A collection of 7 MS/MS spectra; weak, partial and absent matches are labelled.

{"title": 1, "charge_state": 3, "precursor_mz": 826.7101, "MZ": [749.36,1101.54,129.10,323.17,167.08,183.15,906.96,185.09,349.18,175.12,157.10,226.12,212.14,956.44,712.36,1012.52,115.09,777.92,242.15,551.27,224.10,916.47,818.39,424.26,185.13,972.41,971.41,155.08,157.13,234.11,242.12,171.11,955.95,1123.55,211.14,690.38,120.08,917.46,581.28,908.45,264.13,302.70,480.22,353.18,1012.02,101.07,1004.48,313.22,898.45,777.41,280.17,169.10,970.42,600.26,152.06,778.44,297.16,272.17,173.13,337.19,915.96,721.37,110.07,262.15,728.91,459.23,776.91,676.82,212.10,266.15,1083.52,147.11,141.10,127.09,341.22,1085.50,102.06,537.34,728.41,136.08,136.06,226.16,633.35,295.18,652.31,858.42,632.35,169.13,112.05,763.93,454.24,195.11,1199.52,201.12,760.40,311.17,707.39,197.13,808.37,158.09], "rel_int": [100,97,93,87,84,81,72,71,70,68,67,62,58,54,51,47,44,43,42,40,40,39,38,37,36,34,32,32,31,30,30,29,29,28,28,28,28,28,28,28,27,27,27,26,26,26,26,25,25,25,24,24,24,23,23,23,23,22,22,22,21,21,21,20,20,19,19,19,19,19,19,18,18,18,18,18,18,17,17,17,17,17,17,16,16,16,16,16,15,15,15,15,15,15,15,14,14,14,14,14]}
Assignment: ALGVSLGDDEPPQPSVS[Phospho]PATSMSR (prob. 99%)
Calculated monoisotopic mass: 2477.1145 Da
Precursor mass error: -2.4 ppm
Explained intensity: 28%
From protein: Myosin class II heavy chain (NCU09104, Q7SFP6)
Neutral mass: 2477.108 Da
Order taken from the database: A1-L2, S5-Q13, P14-S17, S21-M22
Matched peaks: 749.36 is y7 | 1101.54 is y11-H3PO4 | 323.17 is int(PPQ) | 175.12 is y1 | 712.36 is y14-H3PO4²⁺ | 242.15 is b3 | 551.27 is y11-H3PO4²⁺ | 818.39 is y8-H3PO4 | 185.13 is b2 | 157.13 is a2 | 917.46 is y9-H3PO4 | 581.28 is y5 | 480.22 is y4 | 101.07 is imm. Q | 1004.48 is y10-H3PO4 | 313.22 is a4 | 600.26 is y11²⁺ | 262.15 is y2 | 459.23 is y9-H3PO4²⁺ | 341.22 is b4 | 102.06 is imm. E | 652.31 is y6 | 1199.52 is y11 | 158.09 is y1-NH3

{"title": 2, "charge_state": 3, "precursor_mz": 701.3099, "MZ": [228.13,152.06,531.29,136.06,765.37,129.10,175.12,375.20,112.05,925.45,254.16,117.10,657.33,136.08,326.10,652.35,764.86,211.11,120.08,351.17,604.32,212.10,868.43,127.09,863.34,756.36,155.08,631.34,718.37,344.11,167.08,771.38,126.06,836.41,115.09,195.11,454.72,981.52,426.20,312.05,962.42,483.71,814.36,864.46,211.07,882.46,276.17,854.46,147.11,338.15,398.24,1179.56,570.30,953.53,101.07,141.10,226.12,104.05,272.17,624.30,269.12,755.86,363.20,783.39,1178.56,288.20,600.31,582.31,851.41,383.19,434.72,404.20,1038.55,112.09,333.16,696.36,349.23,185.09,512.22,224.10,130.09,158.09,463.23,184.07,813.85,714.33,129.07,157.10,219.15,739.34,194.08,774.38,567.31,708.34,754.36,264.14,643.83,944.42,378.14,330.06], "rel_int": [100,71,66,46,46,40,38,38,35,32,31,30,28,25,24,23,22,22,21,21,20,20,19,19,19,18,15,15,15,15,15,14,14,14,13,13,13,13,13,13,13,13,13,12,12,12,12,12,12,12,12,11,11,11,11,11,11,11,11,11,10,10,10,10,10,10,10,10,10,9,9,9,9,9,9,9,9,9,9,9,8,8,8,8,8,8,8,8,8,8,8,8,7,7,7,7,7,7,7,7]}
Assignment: RPIS[Phospho]MESVVGPNGS[Phospho]PASTR (prob. 85%) or RPISMES[Phospho]VVGPNGS[Phospho]PASTR (prob. 15%)
The fragments leave the site open.
Calculated monoisotopic mass: 2100.9065 Da
Precursor mass error: +0.7 ppm
Explained intensity: 24%
From protein: AMI1 protein (eat-3, Q7SDY4)
Neutral mass: 2100.908 Da
Order taken from the database: R1-P2, I3-V9, P11-S14, P15-A16
Matched peaks, assuming the first: 531.29 is y5 | 175.12 is y1 | 925.45 is y10-H3PO4 | 254.16 is b2 | 657.33 is y7-H3PO4 | 868.43 is y9-H3PO4 | 771.38 is y8-H3PO4 | 981.52 is b9-H3PO4 | 962.42 is b8-H2O | 483.71 is y9²⁺ | 276.17 is y2 | 104.05 is imm. M | 269.12 is int(GPN) | 363.20 is y3 | 783.39 is b7-H3PO4 | 600.31 is y6-H3PO4 | 434.72 is y9-H3PO4²⁺ | 1038.55 is b10-H3PO4 | 112.09 is imm. R-NH3 | 349.23 is b3-H2O | 512.22 is y10²⁺ | 158.09 is y1-NH3 | 463.23 is y10-H3PO4²⁺ | 567.31 is b5-H3PO4

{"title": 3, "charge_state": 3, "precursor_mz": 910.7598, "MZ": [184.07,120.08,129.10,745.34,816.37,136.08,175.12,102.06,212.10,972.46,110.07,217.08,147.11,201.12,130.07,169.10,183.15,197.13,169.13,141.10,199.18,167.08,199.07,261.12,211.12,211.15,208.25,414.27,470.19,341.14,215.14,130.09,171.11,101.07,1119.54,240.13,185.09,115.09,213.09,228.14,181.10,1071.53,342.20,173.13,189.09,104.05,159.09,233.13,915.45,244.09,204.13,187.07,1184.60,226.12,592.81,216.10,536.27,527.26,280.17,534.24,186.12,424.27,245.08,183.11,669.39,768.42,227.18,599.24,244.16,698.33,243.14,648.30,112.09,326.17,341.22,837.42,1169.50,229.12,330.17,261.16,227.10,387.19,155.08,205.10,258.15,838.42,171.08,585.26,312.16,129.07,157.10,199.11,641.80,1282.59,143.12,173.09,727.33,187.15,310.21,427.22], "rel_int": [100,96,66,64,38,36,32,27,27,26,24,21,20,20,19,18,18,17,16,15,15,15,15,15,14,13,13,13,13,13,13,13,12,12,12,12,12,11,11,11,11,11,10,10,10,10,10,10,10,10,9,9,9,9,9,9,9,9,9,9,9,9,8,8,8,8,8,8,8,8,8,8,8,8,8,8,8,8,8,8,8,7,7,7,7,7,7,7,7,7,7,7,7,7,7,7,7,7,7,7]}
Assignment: ARPVS[Phospho]AGFSSELLSEFGVAPNEEEK (prob. 65%) or ARPVSAGFS[Phospho]SELLSEFGVAPNEEEK (prob. 25%) or ARPVSAGFSS[Phospho]ELLSEFGVAPNEEEK (prob. 5%)
The fragments leave the site open.
From protein: Uncharacterized protein (NCU08420, Q7SBY8)
Neutral mass: 2729.258 Da
Matched peaks, assuming the first: 120.08 is imm. F | 129.10 is y1-H2O | 745.34 is y6 | 816.37 is y7 | 102.06 is imm. E | 972.46 is y9 | 147.11 is y1 | 211.12 is b2-NH3 | 470.19 is int(PNEE) | 341.14 is int(PNE) | 130.09 is y1-NH3 | 1119.54 is y10 | 228.14 is b2 | 1071.53 is b11-H3PO4 | 915.45 is y8 | 1184.60 is b12-H3PO4 | 592.81 is b12-H3PO4²⁺ | 536.27 is b11-H3PO4²⁺ | 534.24 is y4 | 424.27 is b4 | 768.42 is b8-H3PO4 | 698.33 is b13²⁺ | 648.30 is y5 | 112.09 is imm. R-NH3 | 1169.50 is b11 | 330.17 is int(SEL) | 387.19 is y3-H2O | 258.15 is y2-H2O | 585.26 is b11²⁺ | 312.16 is int(SEL-H2O) | 641.80 is b12²⁺ | 1282.59 is b12 | 727.33 is y6-H2O

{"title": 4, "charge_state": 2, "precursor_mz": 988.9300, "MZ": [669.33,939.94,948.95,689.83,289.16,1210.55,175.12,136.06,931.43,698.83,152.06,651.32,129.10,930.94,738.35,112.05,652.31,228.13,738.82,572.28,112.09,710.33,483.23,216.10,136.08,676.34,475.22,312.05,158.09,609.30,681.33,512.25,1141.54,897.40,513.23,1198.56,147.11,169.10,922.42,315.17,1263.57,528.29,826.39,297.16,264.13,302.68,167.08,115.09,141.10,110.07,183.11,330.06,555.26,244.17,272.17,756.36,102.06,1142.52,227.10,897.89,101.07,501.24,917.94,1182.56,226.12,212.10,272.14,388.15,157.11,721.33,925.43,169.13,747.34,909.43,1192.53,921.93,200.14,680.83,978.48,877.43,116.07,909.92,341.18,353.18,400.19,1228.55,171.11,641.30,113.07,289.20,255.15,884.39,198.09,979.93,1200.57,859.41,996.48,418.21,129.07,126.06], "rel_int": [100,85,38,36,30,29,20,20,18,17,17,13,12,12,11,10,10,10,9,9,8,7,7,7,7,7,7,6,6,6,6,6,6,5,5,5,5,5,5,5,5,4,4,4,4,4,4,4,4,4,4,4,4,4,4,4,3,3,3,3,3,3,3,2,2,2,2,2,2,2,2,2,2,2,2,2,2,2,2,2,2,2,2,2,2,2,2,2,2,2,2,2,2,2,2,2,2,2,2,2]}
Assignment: LNSADYGYTRS[Phospho]PPGEGGR (prob. 98%)
Calculated monoisotopic mass: 1975.8425 Da
Precursor mass error: +1.5 ppm
Explained intensity: 57%
From protein: Pal1-domain-containing protein (NCU00687, Q7SHW7)
Neutral mass: 1975.845 Da
Order taken from the database: L1-N2, A4-D5, Y6-G7, T9-R10
Matched peaks: 669.33 is y7 | 939.94 is precursor-H3PO4²⁺ | 689.83 is y13-H3PO4²⁺ | 289.16 is y3 | 1210.55 is b11-H3PO4 | 175.12 is y1 | 651.32 is y7-H2O | 738.35 is y8-H3PO4 | 652.31 is y7-NH3 | 228.13 is b2 | 738.82 is y13²⁺ | 572.28 is y6 | 112.09 is imm. R-NH3 | 483.23 is b5-H2O | 136.08 is imm. Y | 475.22 is y5 | 158.09 is y1-NH3 | 1141.54 is b10 | 315.17 is b3 | 826.39 is y16-H3PO4²⁺ | 297.16 is b3-H2O | 555.26 is y6-NH3 | 102.06 is imm. E | 501.24 is b5 | 272.14 is y3-NH3 | 388.15 is int(NSAD) | 157.11 is y1-H2O | 721.33 is b7 | 747.34 is y14-H3PO4²⁺ | 200.14 is a2 | 400.19 is y4-H2O | 884.39 is b8 | 979.93 is precursor-H2O²⁺ | 418.21 is y4

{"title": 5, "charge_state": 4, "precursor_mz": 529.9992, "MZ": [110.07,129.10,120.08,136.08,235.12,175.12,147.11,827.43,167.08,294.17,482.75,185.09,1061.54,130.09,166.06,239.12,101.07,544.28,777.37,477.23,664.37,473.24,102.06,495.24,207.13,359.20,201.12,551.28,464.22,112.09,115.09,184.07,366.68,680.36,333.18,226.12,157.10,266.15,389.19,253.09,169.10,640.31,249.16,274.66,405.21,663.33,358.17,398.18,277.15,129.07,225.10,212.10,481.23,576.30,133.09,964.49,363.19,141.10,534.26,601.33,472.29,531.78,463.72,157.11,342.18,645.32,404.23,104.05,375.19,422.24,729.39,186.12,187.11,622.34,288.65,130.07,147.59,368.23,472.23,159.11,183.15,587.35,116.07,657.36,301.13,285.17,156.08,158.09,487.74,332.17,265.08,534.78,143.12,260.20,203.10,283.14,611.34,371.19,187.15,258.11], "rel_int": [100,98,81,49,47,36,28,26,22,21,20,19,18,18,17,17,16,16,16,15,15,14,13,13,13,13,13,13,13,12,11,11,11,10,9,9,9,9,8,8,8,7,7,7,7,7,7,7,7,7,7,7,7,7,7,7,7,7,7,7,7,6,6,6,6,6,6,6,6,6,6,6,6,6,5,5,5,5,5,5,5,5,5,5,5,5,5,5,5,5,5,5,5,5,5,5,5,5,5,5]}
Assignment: HRS[Phospho]KS[Phospho]PSLLMYLAGGRPS (prob. 45%) or HRSKS[Phospho]PS[Phospho]LLMYLAGGRPS (prob. 30%) or HRS[Phospho]KSPS[Phospho]LLMYLAGGRPS (prob. 10%)
The fragments leave the site open.
From protein: Uncharacterized protein (NCU02972, Q1K949)
Neutral mass: 2115.968 Da
Matched peaks, assuming the first: 110.07 is imm. H | 136.08 is imm. Y | 294.17 is b2 | 185.09 is y2-H2O | 544.28 is y6 | 473.24 is y5 | 359.20 is y3 | 112.09 is imm. R-NH3 | 405.21 is int(YLAG) | 363.19 is b3-H3PO4 | 342.18 is y3-NH3 | 104.05 is imm. M | 147.59 is b2²⁺ | 657.36 is y7 | 534.78 is b9-H3PO4²⁺ | 203.10 is y2

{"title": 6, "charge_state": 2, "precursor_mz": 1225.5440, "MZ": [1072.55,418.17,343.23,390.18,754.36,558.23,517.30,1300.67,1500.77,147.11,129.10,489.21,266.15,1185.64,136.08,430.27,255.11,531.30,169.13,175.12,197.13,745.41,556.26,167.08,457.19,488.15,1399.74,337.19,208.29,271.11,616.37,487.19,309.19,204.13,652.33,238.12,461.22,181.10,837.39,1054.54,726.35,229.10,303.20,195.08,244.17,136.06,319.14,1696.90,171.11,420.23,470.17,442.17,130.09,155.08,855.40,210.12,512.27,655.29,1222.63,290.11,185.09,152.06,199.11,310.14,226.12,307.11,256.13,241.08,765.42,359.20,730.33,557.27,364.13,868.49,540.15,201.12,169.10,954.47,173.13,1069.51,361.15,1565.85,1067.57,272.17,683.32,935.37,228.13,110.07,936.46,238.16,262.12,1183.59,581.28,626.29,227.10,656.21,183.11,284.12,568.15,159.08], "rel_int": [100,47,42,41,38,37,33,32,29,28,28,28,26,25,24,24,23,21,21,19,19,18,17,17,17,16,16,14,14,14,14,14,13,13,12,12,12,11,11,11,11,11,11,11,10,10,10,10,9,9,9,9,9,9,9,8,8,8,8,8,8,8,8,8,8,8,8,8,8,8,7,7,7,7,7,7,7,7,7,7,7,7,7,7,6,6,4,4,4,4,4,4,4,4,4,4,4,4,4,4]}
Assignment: AGS[Phospho]GYAS[Phospho]PVTVDIPTEEVSSPVK (prob. 99%)
Calculated monoisotopic mass: 2449.0703 Da
Precursor mass error: +1.3 ppm
Explained intensity: 43%
From protein: Involucrin repeat protein (NCU02793, V5IRA6)
Neutral mass: 2449.073 Da
Order taken from the database: A1-S7, P8-V9, P14-E16, P21-V22
Matched peaks: 1072.55 is y10 | 418.17 is b5-H3PO4 | 343.23 is y3 | 517.30 is y5 | 1300.67 is y12 | 1500.77 is y14 | 147.11 is y1 | 129.10 is y1-H2O | 489.21 is b6-H3PO4 | 1185.64 is y11 | 136.08 is imm. Y | 430.27 is y4 | 255.11 is b4-H3PO4 | 745.41 is y7 | 556.26 is int(PTEEV) | 457.19 is int(PTEE) | 1399.74 is y13 | 616.37 is y6 | 1054.54 is y10-H2O | 1696.90 is y16 | 130.09 is y1-NH3 | 512.27 is int(PVTVD) | 364.13 is int(S[Phospho]PV) | 1069.51 is y20-NH3²⁺ | 656.21 is b7-H3PO4

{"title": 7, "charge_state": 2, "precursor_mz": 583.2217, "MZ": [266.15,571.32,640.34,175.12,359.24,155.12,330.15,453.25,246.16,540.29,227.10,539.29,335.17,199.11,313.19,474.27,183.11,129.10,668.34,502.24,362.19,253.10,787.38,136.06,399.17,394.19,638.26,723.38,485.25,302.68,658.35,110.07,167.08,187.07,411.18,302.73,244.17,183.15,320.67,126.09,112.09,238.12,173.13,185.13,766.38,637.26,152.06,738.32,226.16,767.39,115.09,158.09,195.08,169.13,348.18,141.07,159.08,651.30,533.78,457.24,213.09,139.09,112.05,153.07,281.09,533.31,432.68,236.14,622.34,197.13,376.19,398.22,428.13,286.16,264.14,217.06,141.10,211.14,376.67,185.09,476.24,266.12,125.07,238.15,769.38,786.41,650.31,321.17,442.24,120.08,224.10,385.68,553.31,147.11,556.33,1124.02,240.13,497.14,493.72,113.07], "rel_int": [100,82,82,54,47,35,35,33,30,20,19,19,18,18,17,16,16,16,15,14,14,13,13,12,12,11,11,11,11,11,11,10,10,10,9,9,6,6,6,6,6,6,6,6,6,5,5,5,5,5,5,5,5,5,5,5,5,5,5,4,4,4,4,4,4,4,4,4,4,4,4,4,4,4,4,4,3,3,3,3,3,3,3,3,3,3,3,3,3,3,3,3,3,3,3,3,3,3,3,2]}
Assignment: S[Phospho]LM[Oxidation]S[Phospho]PDIAR (prob. 99%)
Calculated monoisotopic mass: 1164.4287 Da
Precursor mass error: +0.1 ppm
Explained intensity: 40%
From protein: Mitochondrial ribosomal protein subunit S4 (NCU10311, A7UXE7)
Neutral mass: 1164.429 Da
Order taken from the database: S1-L2
Matched peaks: 571.32 is y5 | 640.34 is y6-H3PO4 | 175.12 is y1 | 359.24 is y3 | 330.15 is b3-H3PO4 | 246.16 is y2 | 474.27 is y4 | 183.11 is b2-H3PO4 | 253.10 is a2 | 787.38 is y7-H3PO4 | 394.19 is y7-H3PO4²⁺ | 320.67 is y6-H3PO4²⁺ | 112.09 is imm. R-NH3 | 738.32 is y6 | 158.09 is y1-NH3 | 457.24 is y4-NH3 | 281.09 is b2 | 428.13 is b3 | 286.16 is y5²⁺ | 553.31 is y5-H2O | 497.14 is b4-H3PO4

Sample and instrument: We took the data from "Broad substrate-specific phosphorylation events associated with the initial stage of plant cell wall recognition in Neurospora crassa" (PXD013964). The sample derives from Neurospora crassa. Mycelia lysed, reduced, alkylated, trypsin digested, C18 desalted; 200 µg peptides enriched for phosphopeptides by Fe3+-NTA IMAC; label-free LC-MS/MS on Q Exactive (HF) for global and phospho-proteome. Cleavage enzyme: trypsin.